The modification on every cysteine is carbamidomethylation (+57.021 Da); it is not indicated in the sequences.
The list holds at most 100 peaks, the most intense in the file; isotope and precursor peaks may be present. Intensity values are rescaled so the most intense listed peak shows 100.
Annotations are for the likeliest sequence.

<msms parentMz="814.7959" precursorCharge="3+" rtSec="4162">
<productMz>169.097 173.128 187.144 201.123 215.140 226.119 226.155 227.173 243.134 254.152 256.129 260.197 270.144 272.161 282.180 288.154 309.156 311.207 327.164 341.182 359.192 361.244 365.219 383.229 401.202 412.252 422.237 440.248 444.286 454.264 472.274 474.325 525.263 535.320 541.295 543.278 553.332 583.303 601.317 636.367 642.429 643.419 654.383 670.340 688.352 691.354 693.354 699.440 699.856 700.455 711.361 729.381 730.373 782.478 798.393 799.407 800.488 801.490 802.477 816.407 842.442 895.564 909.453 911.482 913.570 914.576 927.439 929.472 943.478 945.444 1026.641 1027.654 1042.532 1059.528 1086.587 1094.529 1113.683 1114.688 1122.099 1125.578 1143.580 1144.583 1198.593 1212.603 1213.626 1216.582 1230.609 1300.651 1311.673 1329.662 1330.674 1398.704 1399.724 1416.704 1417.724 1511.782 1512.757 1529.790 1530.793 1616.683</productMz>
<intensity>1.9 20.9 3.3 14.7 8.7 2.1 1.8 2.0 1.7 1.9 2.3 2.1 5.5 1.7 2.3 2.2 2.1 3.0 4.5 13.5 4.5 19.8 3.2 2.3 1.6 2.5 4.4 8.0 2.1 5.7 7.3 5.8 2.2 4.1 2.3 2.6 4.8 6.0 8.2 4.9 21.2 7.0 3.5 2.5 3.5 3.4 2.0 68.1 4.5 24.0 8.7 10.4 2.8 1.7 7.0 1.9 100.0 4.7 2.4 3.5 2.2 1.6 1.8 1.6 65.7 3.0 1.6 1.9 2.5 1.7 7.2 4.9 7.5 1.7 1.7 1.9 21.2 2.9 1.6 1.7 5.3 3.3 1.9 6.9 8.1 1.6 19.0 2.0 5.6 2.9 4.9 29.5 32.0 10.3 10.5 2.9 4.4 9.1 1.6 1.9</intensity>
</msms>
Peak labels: 260.20 y_2 | 361.24 y_3 | 474.33 y_4 | 642.43 y_6 | 699.44 y_7 | 800.49 y_8 | 913.57 y_9 | 1026.64 y_10 | 1113.68 y_11 | 201.12 b_2 | 288.15 b_3 | 359.19 b_4 | 472.27 b_5 | 601.32 b_6 | 688.35 b_7 | 1042.53 b_10 | 1143.58 b_11 | 1230.61 b_12 | 1329.66 b_13 | 1416.70 b_14 | 1529.79 b_15 | 782.48 y_8-H2O | 895.56 y_9-H2O | 270.14 b_3-H2O | 341.18 b_4-H2O | 454.26 b_5-H2O | 583.30 b_6-H2O | 670.34 b_7-H2O | 1125.58 b_11-H2O | 1212.60 b_12-H2O | 1311.67 b_13-H2O | 1398.70 b_14-H2O | 699.86 b_14-H2O(2+) | 1511.78 b_15-H2O | 1512.76 b_15-NH3 | 173.13 a_2 | 169.10 int(PA) | 187.14 int(IT-CO) | 215.14 int(IT) | 226.12 int(GPA) | 226.16 int(PK) | 227.17 int(II) | 243.13 int(LE) | 256.13 int(TGP) | 272.16 int(LSA) | 282.18 int(PAI) | 327.16 int(TGPA) | 383.23 int(PAIT) | 401.20 int(SALE) | 543.28 int(PKETS) | 801.49 y_8 13C | 914.58 y_9 13C | 1114.69 y_11 13C | 1144.58 b_11 13C | 1530.79 b_15 13C
Top candidate: SLSALESPKETSVSIITGPAITLK, 99%
Modified residues: none | Molecular formula: C108H188N26O37 | Calculated monoisotopic mass: 2441.3629 Da | Intensity explained: 73% | Bond coverage: 18 of 23 | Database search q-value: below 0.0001 | Protein's organism: Sordaria macrospora

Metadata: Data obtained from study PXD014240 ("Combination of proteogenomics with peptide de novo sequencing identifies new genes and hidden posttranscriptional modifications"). The sample comes from Sordaria macrospora. Sample details: strain: R19027 (wild type); genotype: wild type; genome: PRJNA391581; material: mycelium; time: 7 days; medium: BMM liquid medium; method: trypsin digestion, pH 8. The proteins were cleaved with trypsin.